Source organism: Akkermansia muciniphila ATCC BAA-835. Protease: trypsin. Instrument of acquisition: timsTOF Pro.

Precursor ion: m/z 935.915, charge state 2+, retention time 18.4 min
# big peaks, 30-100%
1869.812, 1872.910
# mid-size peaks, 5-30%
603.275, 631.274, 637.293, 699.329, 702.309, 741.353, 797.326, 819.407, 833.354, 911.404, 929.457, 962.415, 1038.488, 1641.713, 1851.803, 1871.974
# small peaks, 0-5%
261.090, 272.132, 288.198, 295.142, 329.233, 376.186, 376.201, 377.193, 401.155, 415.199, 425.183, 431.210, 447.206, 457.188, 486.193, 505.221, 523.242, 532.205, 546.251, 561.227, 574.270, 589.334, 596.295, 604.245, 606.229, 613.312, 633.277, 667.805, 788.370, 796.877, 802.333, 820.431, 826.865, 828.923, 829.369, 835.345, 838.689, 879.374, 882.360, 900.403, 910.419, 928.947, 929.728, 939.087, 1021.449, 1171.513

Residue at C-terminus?
Arginine, written R.

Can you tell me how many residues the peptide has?
Peptide length = 16 residues.

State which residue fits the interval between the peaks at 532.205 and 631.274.
The step is 99.069; valine (V) has residue mass 99.068 and matches it.

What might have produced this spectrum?
VMEDGVAMQLC(cam)NFSNR
Match probability: 99%
Runners-up: none

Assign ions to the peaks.
702.309 b7
631.274 b6
797.326 y6
603.275 a6
833.354 b8
1038.488 y8
637.293 y5
532.205 b5
272.132 y2-NH3
1021.449 y8-NH3
910.419 y7
376.201 y3

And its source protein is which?
GCN5-related N-acetyltransferase (Amuc_0039, B2UL97), residues 120 to 135.

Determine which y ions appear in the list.
y3, y5, y6, y7 and y8.

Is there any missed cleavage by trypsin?
Missed sites: 0.

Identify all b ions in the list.
b5, b6, b7 and b8.